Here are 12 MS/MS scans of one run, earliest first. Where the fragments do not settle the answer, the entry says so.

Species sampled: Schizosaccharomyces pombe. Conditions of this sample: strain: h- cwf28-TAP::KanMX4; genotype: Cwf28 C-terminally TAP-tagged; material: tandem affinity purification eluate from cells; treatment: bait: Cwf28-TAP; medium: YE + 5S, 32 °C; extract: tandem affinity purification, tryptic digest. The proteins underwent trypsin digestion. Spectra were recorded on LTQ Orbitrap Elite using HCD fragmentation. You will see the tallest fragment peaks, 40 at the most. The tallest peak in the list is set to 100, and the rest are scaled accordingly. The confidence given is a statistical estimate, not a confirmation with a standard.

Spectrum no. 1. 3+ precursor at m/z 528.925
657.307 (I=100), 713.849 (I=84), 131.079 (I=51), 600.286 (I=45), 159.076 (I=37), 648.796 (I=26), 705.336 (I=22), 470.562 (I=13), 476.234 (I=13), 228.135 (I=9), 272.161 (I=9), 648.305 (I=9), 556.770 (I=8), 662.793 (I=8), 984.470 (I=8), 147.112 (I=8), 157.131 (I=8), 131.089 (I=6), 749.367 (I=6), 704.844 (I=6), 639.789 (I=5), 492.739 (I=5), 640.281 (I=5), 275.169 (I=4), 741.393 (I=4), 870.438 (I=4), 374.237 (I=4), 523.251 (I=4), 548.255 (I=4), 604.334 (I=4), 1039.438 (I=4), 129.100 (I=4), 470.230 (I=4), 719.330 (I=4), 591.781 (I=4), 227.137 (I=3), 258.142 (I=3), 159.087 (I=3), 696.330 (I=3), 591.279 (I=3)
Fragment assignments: 147.112 -> y1 +K, 275.169 -> y2 +Q, 374.237 -> y3 +V, 604.334 -> y5 +TE, 741.393 -> y6 +H, 870.438 -> y7 +E, 984.470 -> y8 +N, 492.739 -> y8^2+, 556.770 -> y9^2+ +Q, 600.286 -> y10^2+ +S, 657.307 -> y11^2+ +N, 713.849 -> y12^2+ +L, 476.234 -> y12^3+, 749.367 -> y13^2+ +A, 159.076 -> b2 +SA, 272.161 -> b3 +L, 258.142 -> y2-NH3, 548.255 -> y9-NH3^2+, 591.279 -> y10-H2O^2+, 648.305 -> y11-H2O^2+, 648.796 -> y11-NH3^2+, 704.844 -> y12-H2O^2+, 705.336 -> y12-NH3^2+, 131.079 -> a2, 523.251 -> precursor-NH3^3+, 228.135 -> int(LN), 591.781 -> y10-H2O^2+ iso1
Proposed sequence: SALNSQNEHTEVQK
Confidence: confident
Chemical formula: C64H105N21O26; Specificity: one end was not made by the enzyme

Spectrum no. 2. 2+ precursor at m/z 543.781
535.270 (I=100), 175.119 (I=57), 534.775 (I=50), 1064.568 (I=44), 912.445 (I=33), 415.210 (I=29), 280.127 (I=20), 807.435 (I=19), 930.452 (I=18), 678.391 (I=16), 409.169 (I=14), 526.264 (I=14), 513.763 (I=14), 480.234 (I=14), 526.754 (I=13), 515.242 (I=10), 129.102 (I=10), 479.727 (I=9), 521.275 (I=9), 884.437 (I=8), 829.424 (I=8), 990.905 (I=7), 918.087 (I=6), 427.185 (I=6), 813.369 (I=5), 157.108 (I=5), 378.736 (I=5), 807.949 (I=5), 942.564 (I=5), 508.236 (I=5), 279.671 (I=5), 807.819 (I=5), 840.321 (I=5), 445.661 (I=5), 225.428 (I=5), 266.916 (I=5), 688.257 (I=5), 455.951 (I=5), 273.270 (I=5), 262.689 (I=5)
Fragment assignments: 175.119 -> y1 +R, 678.391 -> y5, 807.435 -> y6 +E, 280.127 -> b2 +KE(na), 409.169 -> b3 +E, 508.236 -> b4 +V, 912.445 -> b7 +LYQ, 157.108 -> y1-H2O, 534.775 -> precursor-H2O^2+, 535.270 -> precursor-NH3^2+
Proposed sequence: KEEVLYQR with a sodium ion in place of a proton (+21.982 Da) (unlocalised)
Confidence: probable

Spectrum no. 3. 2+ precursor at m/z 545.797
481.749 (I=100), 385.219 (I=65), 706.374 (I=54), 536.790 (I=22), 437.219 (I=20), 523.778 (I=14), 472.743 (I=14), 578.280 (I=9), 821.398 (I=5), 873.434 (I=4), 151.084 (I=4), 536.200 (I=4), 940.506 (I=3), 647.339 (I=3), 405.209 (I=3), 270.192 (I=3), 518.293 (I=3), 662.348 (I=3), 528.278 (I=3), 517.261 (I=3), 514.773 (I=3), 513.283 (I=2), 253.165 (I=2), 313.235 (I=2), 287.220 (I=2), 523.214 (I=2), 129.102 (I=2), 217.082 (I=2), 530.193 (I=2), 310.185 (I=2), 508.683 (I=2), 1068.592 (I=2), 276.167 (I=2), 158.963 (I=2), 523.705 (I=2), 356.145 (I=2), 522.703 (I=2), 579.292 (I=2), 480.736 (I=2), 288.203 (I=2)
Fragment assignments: none made
Proposed sequence: no peptide assigned

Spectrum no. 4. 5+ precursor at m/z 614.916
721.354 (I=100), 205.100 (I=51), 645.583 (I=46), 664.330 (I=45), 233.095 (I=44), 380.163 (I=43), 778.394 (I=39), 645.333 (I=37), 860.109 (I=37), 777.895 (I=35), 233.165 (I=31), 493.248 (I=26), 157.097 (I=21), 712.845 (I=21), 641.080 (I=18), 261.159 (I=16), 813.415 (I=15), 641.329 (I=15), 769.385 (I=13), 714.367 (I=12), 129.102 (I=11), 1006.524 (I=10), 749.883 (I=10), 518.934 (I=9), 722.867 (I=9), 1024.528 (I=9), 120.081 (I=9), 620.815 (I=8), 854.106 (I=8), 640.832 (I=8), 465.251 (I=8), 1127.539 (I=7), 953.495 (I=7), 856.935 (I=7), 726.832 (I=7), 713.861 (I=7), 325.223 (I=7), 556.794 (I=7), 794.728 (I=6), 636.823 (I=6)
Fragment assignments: 556.794 -> y9^2+, 620.815 -> y10^2+ +Q, 664.330 -> y11^2+ +S, 721.354 -> y12^2+ +N, 777.895 -> y13^2+ +L, 518.934 -> y13^3+, 813.415 -> y14^2+ +A, 856.935 -> y15^2+ +S, 1127.539 -> y20^2+, 794.728 -> y21^3+ +K, 860.109 -> y23^3+ +PV, 233.095 -> b2 +TM, 380.163 -> b3 +F, 493.248 -> b4 +L, 129.102 -> y1-H2O, 712.845 -> y12-NH3^2+, 769.385 -> y13-NH3^2+, 714.367 -> b13-H2O^2+, 749.883 -> b14-H2O^2+, 205.100 -> a2, 465.251 -> a4, 233.165 -> int(FL-CO), 261.159 -> int(FL), 325.223 -> int(PVK), 120.081 -> imm F, 778.394 -> y13^2+ iso1
Proposed sequence: TMFLPVKPLESN(deam)SALNSQNEHTEVQKK
Confidence: likely

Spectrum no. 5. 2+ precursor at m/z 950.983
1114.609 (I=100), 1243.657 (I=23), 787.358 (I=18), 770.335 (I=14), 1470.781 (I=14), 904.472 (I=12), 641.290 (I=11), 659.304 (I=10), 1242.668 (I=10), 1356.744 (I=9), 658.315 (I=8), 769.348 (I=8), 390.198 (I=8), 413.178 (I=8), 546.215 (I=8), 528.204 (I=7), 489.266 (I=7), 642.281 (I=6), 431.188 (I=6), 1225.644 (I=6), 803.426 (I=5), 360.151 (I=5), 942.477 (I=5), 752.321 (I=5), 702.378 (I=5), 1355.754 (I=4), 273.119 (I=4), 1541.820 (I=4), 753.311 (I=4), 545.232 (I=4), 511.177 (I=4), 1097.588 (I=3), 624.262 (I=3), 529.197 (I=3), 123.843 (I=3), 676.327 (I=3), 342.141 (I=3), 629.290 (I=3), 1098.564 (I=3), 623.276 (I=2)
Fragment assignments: 390.198 -> y3 +NEK, 489.266 -> y4 +V, 702.378 -> y6 +NV, 803.426 -> y7 +T, 904.472 -> y8 +T, 1114.609 -> y10 +PI, 1242.668 -> y11 +Q, 1355.754 -> y12 +L, 1470.781 -> y13 +N(deam), 1541.820 -> y14 +A, 273.119 -> b3 +SAN, 360.151 -> b4 +S, 431.188 -> b5 +A, 546.215 -> b6 +N(deam), 659.304 -> b7 +L, 787.358 -> b8 +Q, 1097.588 -> y10-NH3, 1225.644 -> y11-NH3, 342.141 -> b4-H2O, 413.178 -> b5-H2O, 528.204 -> b6-H2O, 641.290 -> b7-H2O, 769.348 -> b8-H2O, 770.335 -> b8-NH3, 942.477 -> precursor-NH3^2+
Proposed sequence: SANSAN(deam)LQPITTNVVNEK
Confidence: likely
Runners-up: SANSANLQ(deam)PITTNVVNEK (unlikely)

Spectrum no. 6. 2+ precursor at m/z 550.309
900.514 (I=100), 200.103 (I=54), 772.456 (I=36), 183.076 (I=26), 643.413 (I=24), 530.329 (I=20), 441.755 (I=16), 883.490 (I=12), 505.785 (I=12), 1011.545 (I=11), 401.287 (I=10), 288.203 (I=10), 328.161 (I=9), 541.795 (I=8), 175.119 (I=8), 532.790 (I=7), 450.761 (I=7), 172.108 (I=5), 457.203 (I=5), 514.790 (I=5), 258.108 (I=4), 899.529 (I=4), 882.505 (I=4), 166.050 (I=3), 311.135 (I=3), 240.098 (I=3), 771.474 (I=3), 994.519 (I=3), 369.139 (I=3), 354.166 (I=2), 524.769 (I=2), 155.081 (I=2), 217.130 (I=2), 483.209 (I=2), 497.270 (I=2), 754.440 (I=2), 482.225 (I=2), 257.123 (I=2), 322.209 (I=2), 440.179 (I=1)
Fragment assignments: 175.119 -> y1 +R, 288.203 -> y2 +L, 401.287 -> y3 +I, 530.329 -> y4 +E, 643.413 -> y5 +L, 322.209 -> y5^2+, 772.456 -> y6 +Q(deam), 900.514 -> y7 +Q, 450.761 -> y7^2+, 514.790 -> y8^2+ +Q, 200.103 -> b2 +AQ, 328.161 -> b3 +Q, 457.203 -> b4 +Q(deam), 754.440 -> y6-H2O, 882.505 -> y7-H2O, 883.490 -> y7-NH3, 441.755 -> y7-H2O^2+, 1011.545 -> y8-NH3, 505.785 -> y8-H2O^2+, 183.076 -> b2-NH3, 311.135 -> b3-NH3, 440.179 -> b4-NH3, 172.108 -> a2, 541.795 -> precursor-NH3^2+, 257.123 -> int(QQ), 258.108 -> int(QQ(deam))
Proposed sequence: AQQQ(deam)LEILR
Confidence: confident
Chemical formula: C47H82N14O16

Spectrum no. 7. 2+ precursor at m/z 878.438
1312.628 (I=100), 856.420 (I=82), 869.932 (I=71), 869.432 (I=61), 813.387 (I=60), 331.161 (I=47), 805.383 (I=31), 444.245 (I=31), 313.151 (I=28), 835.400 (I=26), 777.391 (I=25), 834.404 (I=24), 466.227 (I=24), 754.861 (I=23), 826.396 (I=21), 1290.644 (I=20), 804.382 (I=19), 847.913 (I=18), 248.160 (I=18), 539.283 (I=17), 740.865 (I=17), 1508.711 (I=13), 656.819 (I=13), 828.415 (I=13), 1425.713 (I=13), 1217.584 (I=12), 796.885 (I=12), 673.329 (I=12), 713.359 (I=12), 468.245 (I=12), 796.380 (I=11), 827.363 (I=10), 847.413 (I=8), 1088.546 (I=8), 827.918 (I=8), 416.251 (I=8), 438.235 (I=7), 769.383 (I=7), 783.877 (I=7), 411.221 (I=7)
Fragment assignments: 248.160 -> y2 +TK, 411.221 -> y3 +Y, 468.245 -> y4 +G, 539.283 -> y5 +A, 827.363 -> y7 +HE(na), 1312.628 -> y11, 656.819 -> y11^2+, 1425.713 -> y12 +L, 713.359 -> y12^2+, 777.391 -> y13^2+ +Q, 827.918 -> y14^2+ +T, 331.161 -> b3 +TTQ, 444.245 -> b4 +L, 1217.584 -> b10, 673.329 -> b12^2+ +AG, 1508.711 -> b13 +Y, 754.861 -> b13^2+, 805.383 -> b14^2+ +T, 313.151 -> b3-H2O, 796.380 -> b14-H2O^2+, 416.251 -> a4, 869.432 -> precursor-H2O^2+, 796.885 -> b14-H2O^2+ iso1, 828.415 -> y14^2+ iso1, 869.932 -> precursor-H2O^2+ iso1
Proposed sequence: TTQLPQFLHEAGYTK + a sodium ion in place of a proton (+21.982 Da) (site open)
Confidence: probable

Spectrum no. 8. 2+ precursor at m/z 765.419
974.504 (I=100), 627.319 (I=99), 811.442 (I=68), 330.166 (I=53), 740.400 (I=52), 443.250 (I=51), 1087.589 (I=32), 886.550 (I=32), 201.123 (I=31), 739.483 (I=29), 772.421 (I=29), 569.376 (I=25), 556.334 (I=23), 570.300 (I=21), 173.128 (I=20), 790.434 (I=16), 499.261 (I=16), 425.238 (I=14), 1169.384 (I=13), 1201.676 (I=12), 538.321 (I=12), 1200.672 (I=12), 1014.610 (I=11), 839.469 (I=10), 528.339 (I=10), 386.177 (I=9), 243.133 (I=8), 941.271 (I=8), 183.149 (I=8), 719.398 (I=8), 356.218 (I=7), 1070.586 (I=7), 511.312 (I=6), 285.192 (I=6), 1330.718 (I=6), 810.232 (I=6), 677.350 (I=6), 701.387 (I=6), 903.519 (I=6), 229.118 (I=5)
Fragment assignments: 386.177 -> y3 +NN(-nh3)R, 499.261 -> y4 +L, 570.300 -> y5 +A, 627.319 -> y6 +G, 740.400 -> y7 +L, 811.442 -> y8 +A, 974.504 -> y9 +Y, 1087.589 -> y10 +L, 1200.672 -> y11 +L, 201.123 -> b2 +SL, 330.166 -> b3 +E, 443.250 -> b4 +L, 556.334 -> b5 +L, 719.398 -> b6 +Y, 790.434 -> b7 +A, 903.519 -> b8 +L, 425.238 -> b4-H2O, 538.321 -> b5-H2O, 701.387 -> b6-H2O, 772.421 -> b7-H2O, 173.128 -> a2, 528.339 -> a5, 243.133 -> int(LE), 356.218 -> int(LEL), 1201.676 -> y11 iso1
Proposed sequence: SLELLYALGALNN(-nh3)R
Confidence: unlikely
Runners-up: SLELLYALGALN(-nh3)NR (unlikely)

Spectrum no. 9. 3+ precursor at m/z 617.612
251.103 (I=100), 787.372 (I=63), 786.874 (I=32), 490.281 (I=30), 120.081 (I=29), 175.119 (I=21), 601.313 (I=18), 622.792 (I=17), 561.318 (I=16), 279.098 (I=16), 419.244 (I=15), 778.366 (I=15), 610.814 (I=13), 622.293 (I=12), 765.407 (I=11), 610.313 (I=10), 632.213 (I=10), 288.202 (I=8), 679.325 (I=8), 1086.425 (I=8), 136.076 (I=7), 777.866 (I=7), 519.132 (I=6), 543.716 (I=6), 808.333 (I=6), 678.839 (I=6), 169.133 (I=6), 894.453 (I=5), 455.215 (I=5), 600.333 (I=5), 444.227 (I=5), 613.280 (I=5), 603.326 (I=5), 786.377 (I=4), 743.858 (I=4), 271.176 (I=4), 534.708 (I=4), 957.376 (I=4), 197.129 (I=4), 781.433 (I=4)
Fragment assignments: 175.119 -> y1 +R, 288.202 -> y2 +L, 419.244 -> y3 +M, 490.281 -> y4 +A, 561.318 -> y5 +A, 765.407 -> y7 +FG, 894.453 -> y8 +E, 610.313 -> y11^2+ +PVE, 786.874 -> y14^2+ +SE(al)I, 279.098 -> b2 +DY, 519.132 -> b4 +SE(al), 632.213 -> b5 +I, 957.376 -> b8 +PVE, 1086.425 -> b9 +E, 271.176 -> y2-NH3, 601.313 -> y6-NH3, 777.866 -> y14-H2O^2+, 778.366 -> y14-NH3^2+, 251.103 -> a2, 169.133 -> int(PV-CO), 197.129 -> int(PV), 455.215 -> int(PVEE), 120.081 -> imm F, 136.076 -> imm Y, 610.814 -> y11^2+ iso1
Proposed sequence: DYSEIPVEEFGAAMLR with an aluminium ion in place of three protons (+23.958 Da) (unlocalised)
Confidence: probable

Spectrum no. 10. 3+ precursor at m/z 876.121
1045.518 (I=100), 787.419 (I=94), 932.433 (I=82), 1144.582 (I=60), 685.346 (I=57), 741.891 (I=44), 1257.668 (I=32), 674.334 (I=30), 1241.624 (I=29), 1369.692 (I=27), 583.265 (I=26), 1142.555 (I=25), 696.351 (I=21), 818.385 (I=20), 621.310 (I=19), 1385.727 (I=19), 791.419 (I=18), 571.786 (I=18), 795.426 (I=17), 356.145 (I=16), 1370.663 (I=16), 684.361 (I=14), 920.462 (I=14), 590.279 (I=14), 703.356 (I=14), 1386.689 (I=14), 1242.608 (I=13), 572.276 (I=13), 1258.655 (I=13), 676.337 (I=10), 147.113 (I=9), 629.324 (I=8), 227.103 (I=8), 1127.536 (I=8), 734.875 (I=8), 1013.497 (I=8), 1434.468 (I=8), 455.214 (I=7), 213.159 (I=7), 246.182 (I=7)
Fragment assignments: 147.113 -> y1 +K, 246.182 -> y2 +V, 590.279 -> y5 +NDD, 703.356 -> y6 +L, 818.385 -> y7 +D, 932.433 -> y8 +N, 1045.518 -> y9 +L, 1144.582 -> y10 +V, 1257.668 -> y11 +L, 1385.727 -> y12 +Q, 920.462 -> y16^2+, 674.334 -> b6, 787.419 -> b7 +L, 1013.497 -> b9 +PE, 1142.555 -> b10 +E, 571.786 -> b10^2+, 1241.624 -> b11 +V, 621.310 -> b11^2+, 1369.692 -> b12 +Q, 685.346 -> b12^2+, 741.891 -> b13^2+ +L, 791.419 -> b14^2+ +V, 572.276 -> y5-H2O, 684.361 -> y12-H2O^2+, 676.337 -> b12-H2O^2+, 213.159 -> int(LV), 227.103 -> int(PE), 356.145 -> int(PEE), 455.214 -> int(PEEV), 696.351 -> int(PEEVQL)
Proposed sequence: KESTDILPEEVQLVLNDLNDDVK
Confidence: confident
Chemical formula: C113H188N28O43; Specificity: one end was not made by the enzyme

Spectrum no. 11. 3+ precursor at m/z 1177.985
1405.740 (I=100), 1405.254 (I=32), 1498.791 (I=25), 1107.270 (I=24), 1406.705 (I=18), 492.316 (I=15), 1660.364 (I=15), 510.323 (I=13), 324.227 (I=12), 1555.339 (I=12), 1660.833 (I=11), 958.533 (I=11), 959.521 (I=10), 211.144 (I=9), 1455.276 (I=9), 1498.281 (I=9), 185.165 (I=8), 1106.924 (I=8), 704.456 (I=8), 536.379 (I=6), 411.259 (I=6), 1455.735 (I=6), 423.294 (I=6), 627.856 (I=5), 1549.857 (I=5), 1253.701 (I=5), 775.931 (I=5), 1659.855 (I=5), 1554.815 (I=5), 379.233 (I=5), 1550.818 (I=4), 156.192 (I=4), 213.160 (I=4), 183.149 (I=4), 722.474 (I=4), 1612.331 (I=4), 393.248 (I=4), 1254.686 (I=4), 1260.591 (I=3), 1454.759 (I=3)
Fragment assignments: 959.521 -> y8, 1254.686 -> y11 +PVV, 627.856 -> y11^2+, 775.931 -> y14^2+ +PQA, 1405.740 -> y26^2+, 1455.276 -> y27^2+ +V, 1498.791 -> y28^2+ +S, 1660.364 -> y31^2+ +PIL, 213.160 -> b2 +VI, 423.294 -> b4 +PI, 536.379 -> b5 +L, 722.474 -> b7 +SV, 1555.339 -> b30^2+, 185.165 -> a2, 183.149 -> int(IP-CO), 211.144 -> int(IP), 324.227 -> int(IPI), 393.248 -> int(PVVP), 411.259 -> int(PILS), 510.323 -> int(PILSV)
Proposed sequence: VIPILSVPVSTFETALGEQPQAPVVPN(deam)VKPFEK
Confidence: possible
Runners-up: VIPILSVPVSTFETALGEQPQ(deam)APVVPNVKPFEK (unlikely); VIPILSVPVSTFETALGEQ(deam)PQAPVVPNVKPFEK (unlikely)

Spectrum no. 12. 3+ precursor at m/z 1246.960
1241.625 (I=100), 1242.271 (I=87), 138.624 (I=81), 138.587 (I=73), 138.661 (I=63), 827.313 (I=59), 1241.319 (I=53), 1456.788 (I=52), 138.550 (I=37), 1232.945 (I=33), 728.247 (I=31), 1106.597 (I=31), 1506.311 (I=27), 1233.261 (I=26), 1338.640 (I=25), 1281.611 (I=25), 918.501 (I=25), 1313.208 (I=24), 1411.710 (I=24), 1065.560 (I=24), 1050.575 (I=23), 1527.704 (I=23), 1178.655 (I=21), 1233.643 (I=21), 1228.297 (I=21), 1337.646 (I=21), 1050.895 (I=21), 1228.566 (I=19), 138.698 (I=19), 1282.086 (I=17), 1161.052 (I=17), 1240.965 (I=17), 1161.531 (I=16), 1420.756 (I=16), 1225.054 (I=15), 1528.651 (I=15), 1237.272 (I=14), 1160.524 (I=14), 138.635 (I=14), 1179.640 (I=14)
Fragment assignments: 918.501 -> y9, 1065.560 -> y10 +F, 1178.655 -> y11 +L, 1106.597 -> y19^2+, 1313.208 -> y23^2+, 1456.788 -> y26^2+ +SSI, 1506.311 -> y27^2+ +V, 728.247 -> b6, 827.313 -> b7 +V, 1527.704 -> b14, 1160.524 -> b20^2+, 1337.646 -> b23^2+ +QLL, 1240.965 -> precursor-H2O^3+
Proposed sequence: C(pyrocam)MSQTHVSSISNLVWLNELHQLLFSTSNGAILR
Confidence: unlikely